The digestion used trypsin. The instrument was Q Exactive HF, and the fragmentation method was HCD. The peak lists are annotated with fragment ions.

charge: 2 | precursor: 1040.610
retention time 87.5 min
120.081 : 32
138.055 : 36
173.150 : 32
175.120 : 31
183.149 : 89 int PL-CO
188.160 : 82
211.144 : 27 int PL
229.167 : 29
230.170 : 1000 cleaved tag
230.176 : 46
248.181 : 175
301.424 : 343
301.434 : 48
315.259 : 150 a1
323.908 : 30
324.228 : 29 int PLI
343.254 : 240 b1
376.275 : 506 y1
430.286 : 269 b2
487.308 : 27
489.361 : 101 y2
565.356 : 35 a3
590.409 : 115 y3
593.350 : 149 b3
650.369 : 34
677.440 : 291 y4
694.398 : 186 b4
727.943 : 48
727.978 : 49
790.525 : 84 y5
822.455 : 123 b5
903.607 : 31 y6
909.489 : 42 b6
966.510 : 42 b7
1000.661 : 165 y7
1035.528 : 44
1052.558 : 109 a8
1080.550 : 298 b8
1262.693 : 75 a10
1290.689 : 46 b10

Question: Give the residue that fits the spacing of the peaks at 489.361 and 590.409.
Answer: The step is 101.048; threonine (T) has residue mass 101.048 and matches it.

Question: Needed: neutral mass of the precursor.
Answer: 2079.205 Da, which is the difference m/z − 1.00728 multiplied by 2.

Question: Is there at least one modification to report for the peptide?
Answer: Modified: yes (a TMT 6/10/11-plex tag on the N-terminus and a TMT 6/10/11-plex tag on K15).

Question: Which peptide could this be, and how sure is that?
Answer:
  (+229.16)-LSYTQSGNPLISTIK(+229.16) (prob. 0.99)

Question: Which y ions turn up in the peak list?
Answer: y1, y2, y3, y4, y5, y6 and y7.

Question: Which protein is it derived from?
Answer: Protein DOP1B (Dop1b, Q3UHQ6), residues 406 to 420.

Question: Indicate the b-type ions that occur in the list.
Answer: b1, b2, b3, b4, b5, b6, b7, b8 and b10.

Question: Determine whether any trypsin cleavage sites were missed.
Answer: The peptide contains none.